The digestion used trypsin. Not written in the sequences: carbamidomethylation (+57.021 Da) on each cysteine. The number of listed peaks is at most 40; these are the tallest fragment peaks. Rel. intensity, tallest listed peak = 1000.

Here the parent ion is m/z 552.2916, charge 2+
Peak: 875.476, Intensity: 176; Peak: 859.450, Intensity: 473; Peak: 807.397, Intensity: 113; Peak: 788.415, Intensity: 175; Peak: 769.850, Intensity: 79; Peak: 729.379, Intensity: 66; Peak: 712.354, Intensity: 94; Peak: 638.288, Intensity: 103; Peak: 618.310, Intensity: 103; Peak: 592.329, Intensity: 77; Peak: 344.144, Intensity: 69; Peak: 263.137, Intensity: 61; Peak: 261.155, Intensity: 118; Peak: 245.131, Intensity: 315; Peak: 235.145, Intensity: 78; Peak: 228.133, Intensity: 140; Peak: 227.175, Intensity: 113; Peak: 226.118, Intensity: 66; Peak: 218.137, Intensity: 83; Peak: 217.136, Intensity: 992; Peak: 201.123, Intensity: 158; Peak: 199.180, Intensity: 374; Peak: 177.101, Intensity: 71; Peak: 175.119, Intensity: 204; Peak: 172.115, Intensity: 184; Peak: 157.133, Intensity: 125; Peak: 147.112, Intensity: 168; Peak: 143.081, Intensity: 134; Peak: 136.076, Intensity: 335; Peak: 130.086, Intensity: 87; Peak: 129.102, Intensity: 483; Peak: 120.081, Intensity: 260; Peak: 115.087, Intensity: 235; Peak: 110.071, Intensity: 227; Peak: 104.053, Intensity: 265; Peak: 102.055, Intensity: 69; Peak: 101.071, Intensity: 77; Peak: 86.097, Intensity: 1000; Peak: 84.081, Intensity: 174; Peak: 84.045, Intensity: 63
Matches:
- MLAGLEEVNK [0.99]
Modified residues: none
Elemental formula: C47H82N12O16S
Calculated monoisotopic mass: 1102.5692 Da
Error: -0.5 ppm
Share of listed intensity explained: 56%
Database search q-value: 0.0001
Peak identities: y1 (147.112); y2 (261.155); y5 (618.310); y7 (788.415); y8 (859.450); b2 (245.131); y1-H2O (129.102); y1-NH3 (130.086); a2 (217.136); E-H2O immonium (84.045); K-NH3 immonium (84.081); L/I immonium (86.097); E immonium (102.055); M immonium (104.053); a2 13C (218.137)